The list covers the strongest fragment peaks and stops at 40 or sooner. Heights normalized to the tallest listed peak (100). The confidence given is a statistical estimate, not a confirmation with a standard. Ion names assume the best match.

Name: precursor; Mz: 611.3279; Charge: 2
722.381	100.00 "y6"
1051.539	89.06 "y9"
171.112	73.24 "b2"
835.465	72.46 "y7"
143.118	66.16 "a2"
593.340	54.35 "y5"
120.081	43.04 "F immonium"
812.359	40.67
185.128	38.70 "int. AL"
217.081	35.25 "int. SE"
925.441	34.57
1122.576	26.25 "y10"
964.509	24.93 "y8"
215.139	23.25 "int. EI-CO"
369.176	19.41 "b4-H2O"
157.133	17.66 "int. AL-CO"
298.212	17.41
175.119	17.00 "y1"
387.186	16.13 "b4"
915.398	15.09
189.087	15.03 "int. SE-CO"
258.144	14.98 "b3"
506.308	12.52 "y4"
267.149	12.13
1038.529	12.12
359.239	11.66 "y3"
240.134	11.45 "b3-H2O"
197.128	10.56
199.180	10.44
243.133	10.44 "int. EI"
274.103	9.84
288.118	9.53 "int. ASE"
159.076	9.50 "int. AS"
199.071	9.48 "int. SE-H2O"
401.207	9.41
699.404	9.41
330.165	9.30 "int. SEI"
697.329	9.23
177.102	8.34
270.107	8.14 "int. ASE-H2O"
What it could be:
1) VASEIESFALR, very strong
Mods: none
Molecular formula: C54H88N14O18
Precursor error: +0.9 ppm
Bonds covered: 9 of 10
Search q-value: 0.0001
Measured neutral mass: 1220.641 Da

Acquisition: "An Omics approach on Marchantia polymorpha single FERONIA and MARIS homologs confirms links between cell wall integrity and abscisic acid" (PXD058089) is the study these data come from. Derived from Marchantia polymorpha. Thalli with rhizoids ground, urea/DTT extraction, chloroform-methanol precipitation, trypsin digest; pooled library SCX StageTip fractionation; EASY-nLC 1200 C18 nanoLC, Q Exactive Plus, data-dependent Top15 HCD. Experimental condition: run type: fraction series; material: thallus with rhizoids; pooled conditions: Tak-1, Tak-2, Mpfer-1, Mpmri-1; extract: strong cation exchange fractionation; fraction: SCX fraction 5. Digestion protease: trypsin. Fragmentation: HCD; instrument: Q Exactive Plus.